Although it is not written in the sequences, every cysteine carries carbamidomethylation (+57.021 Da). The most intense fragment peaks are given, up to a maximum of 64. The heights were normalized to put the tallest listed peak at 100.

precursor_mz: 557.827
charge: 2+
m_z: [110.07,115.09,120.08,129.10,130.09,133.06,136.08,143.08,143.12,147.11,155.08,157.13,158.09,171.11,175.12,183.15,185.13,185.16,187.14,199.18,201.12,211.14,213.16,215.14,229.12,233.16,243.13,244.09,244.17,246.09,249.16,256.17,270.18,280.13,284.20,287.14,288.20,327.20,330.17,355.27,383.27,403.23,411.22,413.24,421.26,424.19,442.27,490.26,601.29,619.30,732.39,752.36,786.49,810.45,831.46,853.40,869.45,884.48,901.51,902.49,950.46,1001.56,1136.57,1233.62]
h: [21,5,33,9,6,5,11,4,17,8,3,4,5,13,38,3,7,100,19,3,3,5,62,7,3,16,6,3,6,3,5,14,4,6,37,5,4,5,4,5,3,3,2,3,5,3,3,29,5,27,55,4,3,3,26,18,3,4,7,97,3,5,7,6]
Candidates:
  LVAVLESVER - 99%
Formula: C49H87N13O16
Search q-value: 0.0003
Observed mass: 1113.639 Da
Peak annotations: y1 at 175.12, y3 at 403.23, y4 at 490.26, y5 at 619.30, y6 at 732.39, y7 at 831.46, y8 at 902.49, y9 at 1001.56, b2 at 213.16, b3 at 284.20, b4 at 383.27, y1-17 at 158.09, y2-17 at 287.14, y5-18 at 601.29, y8-18 at 884.48, a2 at 185.16, a4 at 355.27, internal VA-28 at 143.12, internal VA at 171.11, internal VE-28 at 201.12, internal LE-28 at 215.14, internal VE at 229.12, internal LE at 243.13, internal VAV at 270.18, internal LES at 330.17

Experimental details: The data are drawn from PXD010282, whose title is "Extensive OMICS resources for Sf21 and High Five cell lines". Species in the dataset: Spodoptera frugiperda and Trichoplusia ni. Sample conditions: strain: Sf21; material: cells; extract: tryptic peptides, high pH reversed-phase prefractionated; method: MaxQuant Andromeda peak list, HCD FTMS. Enzymatic digestion was performed using trypsin. Fragment m/z values are singly charged equivalents where a charge could be assigned, and as recorded otherwise.